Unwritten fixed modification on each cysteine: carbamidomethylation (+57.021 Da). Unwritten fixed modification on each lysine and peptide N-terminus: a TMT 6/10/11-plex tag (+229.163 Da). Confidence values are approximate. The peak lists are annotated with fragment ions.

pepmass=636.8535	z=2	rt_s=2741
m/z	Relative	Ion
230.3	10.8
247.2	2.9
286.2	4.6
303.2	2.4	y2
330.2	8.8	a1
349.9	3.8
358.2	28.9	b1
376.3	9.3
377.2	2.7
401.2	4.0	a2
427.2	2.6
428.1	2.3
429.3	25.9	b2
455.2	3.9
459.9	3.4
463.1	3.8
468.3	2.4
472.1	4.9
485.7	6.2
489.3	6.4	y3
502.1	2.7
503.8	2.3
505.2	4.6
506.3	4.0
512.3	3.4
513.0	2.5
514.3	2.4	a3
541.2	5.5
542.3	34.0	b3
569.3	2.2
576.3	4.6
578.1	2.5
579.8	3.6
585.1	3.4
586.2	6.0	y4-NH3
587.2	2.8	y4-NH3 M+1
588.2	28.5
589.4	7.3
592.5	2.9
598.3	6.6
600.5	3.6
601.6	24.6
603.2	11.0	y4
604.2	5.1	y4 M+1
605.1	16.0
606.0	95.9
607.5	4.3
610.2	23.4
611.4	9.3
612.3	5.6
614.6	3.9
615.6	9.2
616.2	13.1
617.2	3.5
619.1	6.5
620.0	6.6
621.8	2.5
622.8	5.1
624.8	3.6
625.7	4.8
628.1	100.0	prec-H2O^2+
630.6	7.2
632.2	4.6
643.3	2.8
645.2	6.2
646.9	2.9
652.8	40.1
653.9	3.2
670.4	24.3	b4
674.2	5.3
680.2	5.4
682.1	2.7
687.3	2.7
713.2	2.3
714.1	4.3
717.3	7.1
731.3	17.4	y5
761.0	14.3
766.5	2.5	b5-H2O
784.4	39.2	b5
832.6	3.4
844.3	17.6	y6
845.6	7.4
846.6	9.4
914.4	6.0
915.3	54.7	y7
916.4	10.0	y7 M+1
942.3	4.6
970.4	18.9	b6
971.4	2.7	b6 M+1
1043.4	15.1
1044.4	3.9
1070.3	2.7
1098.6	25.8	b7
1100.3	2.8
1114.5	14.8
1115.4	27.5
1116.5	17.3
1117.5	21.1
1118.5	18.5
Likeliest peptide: QAIQNWQR (prob. 99%)
PTMs: only the fixed ones
Calculated mass: 1271.6938 Da
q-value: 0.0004
Protein match: F-box only protein 41 (Fbxo41, Q6NS60)
Location: 463-470
Taxon: Mus musculus

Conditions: Organism(s): Mus musculus. The proteins were cleaved with trypsin. Method used for fragmentation: CID. Expect fragment mass errors of up to 0.5 m/z.